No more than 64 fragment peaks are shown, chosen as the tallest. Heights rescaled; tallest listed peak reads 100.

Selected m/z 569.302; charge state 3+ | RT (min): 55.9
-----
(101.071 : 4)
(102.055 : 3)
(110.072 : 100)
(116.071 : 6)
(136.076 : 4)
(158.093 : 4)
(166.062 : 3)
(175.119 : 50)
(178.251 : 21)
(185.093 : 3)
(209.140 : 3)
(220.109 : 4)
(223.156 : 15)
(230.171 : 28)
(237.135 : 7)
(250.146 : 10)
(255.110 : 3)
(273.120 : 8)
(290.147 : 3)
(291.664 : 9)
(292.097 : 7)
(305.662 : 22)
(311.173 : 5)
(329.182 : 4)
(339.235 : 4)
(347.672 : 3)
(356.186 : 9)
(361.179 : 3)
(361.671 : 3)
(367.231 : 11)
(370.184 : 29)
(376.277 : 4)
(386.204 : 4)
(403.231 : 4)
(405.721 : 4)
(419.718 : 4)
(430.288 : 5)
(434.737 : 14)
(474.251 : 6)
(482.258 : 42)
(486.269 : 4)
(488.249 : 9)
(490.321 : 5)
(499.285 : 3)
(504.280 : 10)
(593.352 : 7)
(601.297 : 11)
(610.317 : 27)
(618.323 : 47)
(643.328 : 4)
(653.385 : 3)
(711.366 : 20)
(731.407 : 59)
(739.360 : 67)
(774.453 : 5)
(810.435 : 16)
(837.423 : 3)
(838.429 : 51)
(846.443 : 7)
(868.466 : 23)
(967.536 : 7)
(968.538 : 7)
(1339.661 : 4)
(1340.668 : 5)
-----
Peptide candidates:
#1 [+229.1629]-HDQEVHLNTLDR | 0.99
Formula: C69[13C]4H117N22[15N]O24
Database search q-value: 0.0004
Protein: histidine kinase (Dhaf_2939, B8FYN9)
Observed mass: 1704.884 Da
Fragment matches: 101.071 (immonium Q); 102.055 (immonium E); 110.072 (immonium H); 158.093 (y(1)-NH3); 175.119 (y(1)); 209.140 (int. VH-CO); 230.171 (intact tag); 237.135 (int. VH); 273.120 (y(2)-NH3); 290.147 (y(2)); 305.662 (b(3) 2+); 311.173 (int. LNT-H2O); 329.182 (int. LNT); 339.235 (a(1)); 361.179 (b(4)-H2O 2+); 361.671 (b(4)-NH3 2+); 367.231 (b(1)); 370.184 (b(4) 2+); 386.204 (y(3)-NH3); 403.231 (y(3)); 419.718 (b(5) 2+); 434.737 (y(7) 2+); 482.258 (b(2)); 486.269 (y(4)-H2O); 488.249 (b(6) 2+); 504.280 (y(4)); 601.297 (y(5)-NH3); 610.317 (b(3)); 618.323 (y(5)); 643.328 (b(9)-H2O 2+); 711.366 (a(4)); 731.407 (y(6)); 739.360 (b(4)); 810.435 (a(5)); 838.429 (b(5)); 868.466 (y(7)); 967.536 (y(8)); 968.538 (y(8) isotope); 1339.661 (y(11)); 1340.668 (y(11) isotope)

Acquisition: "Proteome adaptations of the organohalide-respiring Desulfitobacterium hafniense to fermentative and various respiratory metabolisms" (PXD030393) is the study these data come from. Sample organism: Desulfitobacterium hafniense DCB-2. Conditions of this sample: strain: DCB-2; material: cells; extract: OFF-Gel peptide fraction; fraction: 04. Digested with trypsin. Tandem mass spectra were obtained on Orbitrap Fusion Lumos by means of HCD fragmentation.